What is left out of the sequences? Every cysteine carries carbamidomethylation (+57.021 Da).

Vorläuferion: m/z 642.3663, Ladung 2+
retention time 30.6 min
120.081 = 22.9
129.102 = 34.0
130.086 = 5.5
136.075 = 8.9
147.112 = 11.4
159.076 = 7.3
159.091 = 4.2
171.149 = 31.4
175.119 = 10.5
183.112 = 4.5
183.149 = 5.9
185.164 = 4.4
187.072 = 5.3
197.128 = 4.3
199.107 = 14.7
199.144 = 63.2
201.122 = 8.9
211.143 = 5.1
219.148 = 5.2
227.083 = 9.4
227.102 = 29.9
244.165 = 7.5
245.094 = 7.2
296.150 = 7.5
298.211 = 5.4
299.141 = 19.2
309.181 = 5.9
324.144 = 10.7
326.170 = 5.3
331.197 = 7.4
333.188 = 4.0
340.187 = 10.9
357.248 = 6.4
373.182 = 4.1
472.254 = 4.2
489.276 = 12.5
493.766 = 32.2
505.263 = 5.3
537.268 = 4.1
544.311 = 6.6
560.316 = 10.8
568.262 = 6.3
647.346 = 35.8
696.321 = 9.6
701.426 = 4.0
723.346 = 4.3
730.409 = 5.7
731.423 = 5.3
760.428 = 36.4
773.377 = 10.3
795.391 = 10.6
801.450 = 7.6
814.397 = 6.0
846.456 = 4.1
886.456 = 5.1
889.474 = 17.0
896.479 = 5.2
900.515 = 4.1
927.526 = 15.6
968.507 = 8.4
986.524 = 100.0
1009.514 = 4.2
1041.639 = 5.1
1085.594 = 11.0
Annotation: int. SA at 159.08, a2+ at 171.15, y1+ at 175.12, int. LS-H2O at 183.11, int. VP at 197.13, int. PE-CO at 199.11, b2+ at 199.14, int. LS at 201.12, int. PE at 227.10, b3+ at 298.21, int. VPE at 326.17, y3+ at 333.19, int. PEL at 340.19, y5-NH3+ at 472.25, y5+ at 489.28, y10++ at 493.77, y6+ at 560.32, y7+ at 647.35, y8+ at 760.43, y9+ at 889.47, y10-H2O+ at 968.51, y10+ at 986.52, y11+ at 1085.59
Proposed sequence: VVVPELSAGVASR 0.99
Modified residues: none
Monoisotopic mass: 1282.7245 Da
Mass error: -5.0 ppm
Share of listed intensity explained: 59%
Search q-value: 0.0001
Organism: Homo sapiens
Precursor neutral mass: 1282.718 Da
Order not fixed by the main ion series: G9-V10, A11-S12

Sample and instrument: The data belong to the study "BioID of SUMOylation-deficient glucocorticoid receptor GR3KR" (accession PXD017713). The material is from Homo sapiens. Cleavage enzyme: trypsin. Recorded with HCD fragmentation (instrument: LTQ Orbitrap Elite).